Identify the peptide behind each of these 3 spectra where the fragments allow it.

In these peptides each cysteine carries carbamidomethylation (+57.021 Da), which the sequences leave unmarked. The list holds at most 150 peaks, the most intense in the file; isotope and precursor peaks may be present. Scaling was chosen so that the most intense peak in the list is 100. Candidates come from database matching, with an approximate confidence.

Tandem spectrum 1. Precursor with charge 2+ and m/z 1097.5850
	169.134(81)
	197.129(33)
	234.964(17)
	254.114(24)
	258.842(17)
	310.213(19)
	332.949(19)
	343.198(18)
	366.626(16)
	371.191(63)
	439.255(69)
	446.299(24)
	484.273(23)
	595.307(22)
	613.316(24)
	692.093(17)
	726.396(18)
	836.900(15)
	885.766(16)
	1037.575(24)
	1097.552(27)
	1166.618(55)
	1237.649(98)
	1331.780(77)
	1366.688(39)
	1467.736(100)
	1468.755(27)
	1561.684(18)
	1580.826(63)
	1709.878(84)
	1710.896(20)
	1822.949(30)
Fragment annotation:
446.299 → y4
1037.575 → y9
1166.618 → y10 +E
1237.649 → y11 +A
1366.688 → y12 +E
1467.736 → y13 +T
1580.826 → y14 +L
1709.878 → y15 +E
1822.949 → y16 +I
371.191 → b4
484.273 → b5 +I
613.316 → b6 +E
726.396 → b7 +L
254.114 → b3-H2O
595.307 → b6-H2O
169.134 → int PV-CO
197.129 → int PV
1710.896 → y15 M+1
Candidate: SSPVIELTEAETEYVVTVVK isolated at M+1
Confidence in the match: fairly high
Order taken from the database: S1-V4, T12-V16, T17-K20

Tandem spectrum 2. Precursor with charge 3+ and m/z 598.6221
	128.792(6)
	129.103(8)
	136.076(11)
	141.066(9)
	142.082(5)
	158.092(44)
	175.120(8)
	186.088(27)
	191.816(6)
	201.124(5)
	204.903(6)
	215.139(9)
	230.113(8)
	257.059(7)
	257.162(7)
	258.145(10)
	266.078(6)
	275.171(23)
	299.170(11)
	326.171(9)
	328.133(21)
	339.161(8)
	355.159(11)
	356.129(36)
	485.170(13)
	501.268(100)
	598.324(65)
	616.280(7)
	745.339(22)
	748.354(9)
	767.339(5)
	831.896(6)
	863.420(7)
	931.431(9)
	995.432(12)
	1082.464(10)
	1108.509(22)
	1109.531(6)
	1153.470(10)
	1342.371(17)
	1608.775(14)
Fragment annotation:
275.171 → y2 +QK
501.268 → y4 +PE
745.339 → y6 +ED
931.431 → y8 +SV
1082.464 → y9 +E[+21.9819]
748.354 → y13++
1608.775 → y14 +L
186.088 → b2 +NA
299.170 → b3 +L
863.420 → b8
129.103 → y1-H2O
257.162 → y2-H2O
258.145 → y2-NH3
831.896 → y15-NH3++
158.092 → a2
215.139 → int LT
230.113 → int TQ
355.159 → int PEQ
Candidate: NALTQLAESVEDPEQK with a sodium ion in place of a proton (+21.982 Da); the site is not settled
Confidence in the match: low

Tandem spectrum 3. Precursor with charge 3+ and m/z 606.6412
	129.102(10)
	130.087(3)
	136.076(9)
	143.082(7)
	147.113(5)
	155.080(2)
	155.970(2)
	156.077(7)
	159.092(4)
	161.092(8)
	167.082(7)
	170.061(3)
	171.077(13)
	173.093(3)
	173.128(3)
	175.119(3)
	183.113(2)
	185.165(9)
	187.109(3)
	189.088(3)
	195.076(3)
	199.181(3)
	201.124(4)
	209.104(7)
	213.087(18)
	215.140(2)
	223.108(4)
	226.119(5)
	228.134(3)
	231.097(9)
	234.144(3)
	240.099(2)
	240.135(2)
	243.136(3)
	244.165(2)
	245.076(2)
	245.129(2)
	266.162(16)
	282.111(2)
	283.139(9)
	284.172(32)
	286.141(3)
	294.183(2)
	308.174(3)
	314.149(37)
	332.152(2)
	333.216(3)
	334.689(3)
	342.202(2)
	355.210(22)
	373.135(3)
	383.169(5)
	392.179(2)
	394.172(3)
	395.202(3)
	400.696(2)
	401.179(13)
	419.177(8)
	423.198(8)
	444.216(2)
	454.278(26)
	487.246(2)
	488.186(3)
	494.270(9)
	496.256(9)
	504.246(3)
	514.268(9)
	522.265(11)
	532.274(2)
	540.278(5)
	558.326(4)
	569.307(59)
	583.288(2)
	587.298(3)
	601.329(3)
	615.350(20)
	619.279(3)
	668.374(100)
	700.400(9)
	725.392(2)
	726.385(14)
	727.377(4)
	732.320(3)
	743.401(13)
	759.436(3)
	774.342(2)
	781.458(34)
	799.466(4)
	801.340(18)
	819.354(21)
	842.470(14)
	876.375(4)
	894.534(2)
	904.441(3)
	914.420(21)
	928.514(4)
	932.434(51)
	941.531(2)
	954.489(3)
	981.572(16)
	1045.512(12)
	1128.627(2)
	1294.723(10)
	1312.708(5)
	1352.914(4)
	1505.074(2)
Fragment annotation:
147.113 → y1 +K
234.144 → y2 +S
333.216 → y3 +V
558.326 → y5 +PQ
615.350 → y6 +G
308.174 → y6++
743.401 → y7 +Q
842.470 → y8 +V
941.531 → y9 +V
286.141 → b3 +LGD
504.246 → b5 +AF
619.279 → b6 +D
876.375 → b8 +EQ
129.102 → y1-H2O
130.087 → y1-NH3
725.392 → y7-H2O
726.385 → y7-NH3
Candidate: LGDAFDEQVVQGPQVSK isolated at M+1
Confidence in the match: fairly high
Order taken from the database: L1-D3, A4-F5, E7-Q8, P13-Q14

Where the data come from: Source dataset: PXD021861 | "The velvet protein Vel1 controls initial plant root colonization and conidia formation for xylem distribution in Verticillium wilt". Species of origin: Verticillium dahliae JR2. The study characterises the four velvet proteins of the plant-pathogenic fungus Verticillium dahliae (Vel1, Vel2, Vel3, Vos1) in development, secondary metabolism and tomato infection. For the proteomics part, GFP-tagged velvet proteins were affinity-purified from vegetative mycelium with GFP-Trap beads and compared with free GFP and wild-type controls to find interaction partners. The digesting enzyme was trypsin. The instrument in this experiment was Q Exactive HF. Fragment peaks have been charge-reduced to 1+ wherever their charge could be determined.